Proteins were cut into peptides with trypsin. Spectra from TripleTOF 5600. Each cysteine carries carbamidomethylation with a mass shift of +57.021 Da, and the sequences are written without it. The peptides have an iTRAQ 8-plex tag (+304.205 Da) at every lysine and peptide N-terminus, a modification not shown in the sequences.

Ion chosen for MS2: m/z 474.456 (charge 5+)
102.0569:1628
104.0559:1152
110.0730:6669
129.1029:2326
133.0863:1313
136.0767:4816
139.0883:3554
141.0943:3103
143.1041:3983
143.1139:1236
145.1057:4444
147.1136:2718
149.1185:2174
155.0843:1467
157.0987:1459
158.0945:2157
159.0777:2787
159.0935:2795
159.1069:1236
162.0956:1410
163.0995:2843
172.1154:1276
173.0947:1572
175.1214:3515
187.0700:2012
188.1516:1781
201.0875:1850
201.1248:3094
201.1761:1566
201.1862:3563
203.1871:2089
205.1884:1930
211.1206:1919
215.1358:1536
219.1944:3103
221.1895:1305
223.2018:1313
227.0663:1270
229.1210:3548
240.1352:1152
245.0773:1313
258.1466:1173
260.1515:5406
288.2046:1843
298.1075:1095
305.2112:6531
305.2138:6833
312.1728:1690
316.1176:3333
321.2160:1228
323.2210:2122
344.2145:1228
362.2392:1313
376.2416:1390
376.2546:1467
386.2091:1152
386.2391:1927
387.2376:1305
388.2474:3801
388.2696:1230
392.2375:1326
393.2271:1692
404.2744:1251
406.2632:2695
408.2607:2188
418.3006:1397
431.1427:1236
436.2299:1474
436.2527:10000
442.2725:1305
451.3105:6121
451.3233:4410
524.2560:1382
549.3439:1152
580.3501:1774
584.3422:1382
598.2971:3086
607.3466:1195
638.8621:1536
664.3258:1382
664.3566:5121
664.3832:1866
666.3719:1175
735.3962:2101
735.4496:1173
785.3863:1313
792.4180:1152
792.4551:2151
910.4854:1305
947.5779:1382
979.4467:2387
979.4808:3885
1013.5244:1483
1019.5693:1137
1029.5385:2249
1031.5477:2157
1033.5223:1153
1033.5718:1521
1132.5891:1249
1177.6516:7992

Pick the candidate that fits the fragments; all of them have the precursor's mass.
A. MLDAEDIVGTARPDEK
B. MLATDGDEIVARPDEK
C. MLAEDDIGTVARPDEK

MLDAEDIVGTARPDEK, candidate A. Ion types: b and y; matched: 13 for A, 7 for B and 9 for C.

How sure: very strong
Annotation: 102.0569 imm(E), 305.2138 tag ion, 393.2271 y8+++, 408.2607 a1, 436.2527 b1, 451.3233 y1, 549.3439 b2, 580.3501 y2, 638.8621 y9++, 664.3566 b3, 735.3962 b4, 792.4551 y4, 910.4854 y14++, 979.4808 b6, 1019.5693 y6, 1177.6516 y8